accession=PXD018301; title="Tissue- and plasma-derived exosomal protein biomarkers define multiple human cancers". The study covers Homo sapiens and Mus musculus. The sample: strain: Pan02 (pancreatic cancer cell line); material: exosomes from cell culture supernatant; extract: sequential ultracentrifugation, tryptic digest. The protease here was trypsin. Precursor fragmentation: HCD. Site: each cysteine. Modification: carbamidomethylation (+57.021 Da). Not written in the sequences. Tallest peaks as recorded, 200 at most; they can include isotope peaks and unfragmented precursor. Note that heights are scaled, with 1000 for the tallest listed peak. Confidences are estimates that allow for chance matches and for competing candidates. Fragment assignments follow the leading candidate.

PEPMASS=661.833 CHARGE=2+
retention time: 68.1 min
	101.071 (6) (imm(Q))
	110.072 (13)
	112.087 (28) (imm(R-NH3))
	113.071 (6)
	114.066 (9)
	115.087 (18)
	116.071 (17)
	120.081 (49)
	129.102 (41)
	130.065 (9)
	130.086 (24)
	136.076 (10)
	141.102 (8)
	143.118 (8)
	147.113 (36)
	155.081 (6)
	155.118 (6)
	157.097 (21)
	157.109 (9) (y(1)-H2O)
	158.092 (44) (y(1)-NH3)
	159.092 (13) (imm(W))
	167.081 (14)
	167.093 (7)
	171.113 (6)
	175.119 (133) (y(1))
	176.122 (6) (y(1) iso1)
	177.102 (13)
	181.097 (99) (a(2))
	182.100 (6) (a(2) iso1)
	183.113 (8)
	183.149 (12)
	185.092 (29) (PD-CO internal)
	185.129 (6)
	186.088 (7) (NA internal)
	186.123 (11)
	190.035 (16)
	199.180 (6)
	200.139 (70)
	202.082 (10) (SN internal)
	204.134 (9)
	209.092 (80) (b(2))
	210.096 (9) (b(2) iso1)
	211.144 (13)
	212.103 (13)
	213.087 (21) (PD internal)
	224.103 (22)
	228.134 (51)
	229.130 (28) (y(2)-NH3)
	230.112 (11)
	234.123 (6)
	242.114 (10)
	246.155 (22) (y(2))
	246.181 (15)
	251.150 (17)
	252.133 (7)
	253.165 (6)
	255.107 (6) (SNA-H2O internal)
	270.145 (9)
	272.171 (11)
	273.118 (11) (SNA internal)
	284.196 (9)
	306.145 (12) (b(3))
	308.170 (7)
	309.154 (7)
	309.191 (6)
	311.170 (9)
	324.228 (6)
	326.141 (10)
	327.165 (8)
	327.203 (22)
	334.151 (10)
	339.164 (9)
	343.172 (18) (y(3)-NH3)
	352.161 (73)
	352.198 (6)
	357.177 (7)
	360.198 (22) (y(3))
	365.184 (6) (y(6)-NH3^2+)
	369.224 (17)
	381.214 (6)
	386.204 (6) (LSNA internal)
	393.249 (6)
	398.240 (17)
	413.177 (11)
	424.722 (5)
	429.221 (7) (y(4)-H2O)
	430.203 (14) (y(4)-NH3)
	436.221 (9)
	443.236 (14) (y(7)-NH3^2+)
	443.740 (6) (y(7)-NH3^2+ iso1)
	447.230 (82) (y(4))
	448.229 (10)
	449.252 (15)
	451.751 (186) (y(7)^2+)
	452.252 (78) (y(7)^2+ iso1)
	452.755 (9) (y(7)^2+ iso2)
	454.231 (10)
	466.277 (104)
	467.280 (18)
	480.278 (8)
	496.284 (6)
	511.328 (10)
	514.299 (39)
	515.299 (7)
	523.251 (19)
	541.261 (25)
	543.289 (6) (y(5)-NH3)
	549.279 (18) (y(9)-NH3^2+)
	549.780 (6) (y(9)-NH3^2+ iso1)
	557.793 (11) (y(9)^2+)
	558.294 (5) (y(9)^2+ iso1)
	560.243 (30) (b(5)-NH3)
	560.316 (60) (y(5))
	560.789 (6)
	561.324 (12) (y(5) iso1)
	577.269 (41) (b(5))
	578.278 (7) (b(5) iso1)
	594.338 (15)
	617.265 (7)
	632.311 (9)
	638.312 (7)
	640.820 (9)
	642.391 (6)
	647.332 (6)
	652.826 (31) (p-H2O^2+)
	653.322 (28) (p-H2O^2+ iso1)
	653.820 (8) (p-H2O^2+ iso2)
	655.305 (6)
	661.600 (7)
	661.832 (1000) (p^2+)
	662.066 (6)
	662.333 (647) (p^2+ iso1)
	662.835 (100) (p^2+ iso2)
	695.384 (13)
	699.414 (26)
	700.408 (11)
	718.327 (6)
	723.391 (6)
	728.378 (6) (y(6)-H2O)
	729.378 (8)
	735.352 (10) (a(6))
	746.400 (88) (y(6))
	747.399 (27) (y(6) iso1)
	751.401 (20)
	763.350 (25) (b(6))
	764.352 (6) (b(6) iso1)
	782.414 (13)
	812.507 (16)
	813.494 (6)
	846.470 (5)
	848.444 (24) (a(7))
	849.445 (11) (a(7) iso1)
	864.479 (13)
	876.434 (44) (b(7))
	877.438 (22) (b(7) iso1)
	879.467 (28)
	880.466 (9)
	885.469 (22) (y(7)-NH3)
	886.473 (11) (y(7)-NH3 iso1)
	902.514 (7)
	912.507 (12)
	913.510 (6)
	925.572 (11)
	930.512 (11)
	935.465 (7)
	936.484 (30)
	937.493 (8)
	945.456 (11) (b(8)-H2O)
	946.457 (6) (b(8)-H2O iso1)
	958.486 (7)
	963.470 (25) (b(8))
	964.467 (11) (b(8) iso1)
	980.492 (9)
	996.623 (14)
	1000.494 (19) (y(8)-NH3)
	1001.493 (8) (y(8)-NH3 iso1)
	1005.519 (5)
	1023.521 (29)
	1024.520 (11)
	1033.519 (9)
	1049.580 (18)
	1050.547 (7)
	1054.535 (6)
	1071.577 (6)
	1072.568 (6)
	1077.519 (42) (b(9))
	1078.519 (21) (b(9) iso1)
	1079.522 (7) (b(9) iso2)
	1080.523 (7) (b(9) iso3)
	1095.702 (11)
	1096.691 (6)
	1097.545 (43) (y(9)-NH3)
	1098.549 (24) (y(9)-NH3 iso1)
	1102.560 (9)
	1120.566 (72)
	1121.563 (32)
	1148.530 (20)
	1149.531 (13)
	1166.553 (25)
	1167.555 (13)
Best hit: [-17.0265]-QPPDRWLSNAR, probability 50%; [-17.0265]-QPPDRWISNAR, probability 50%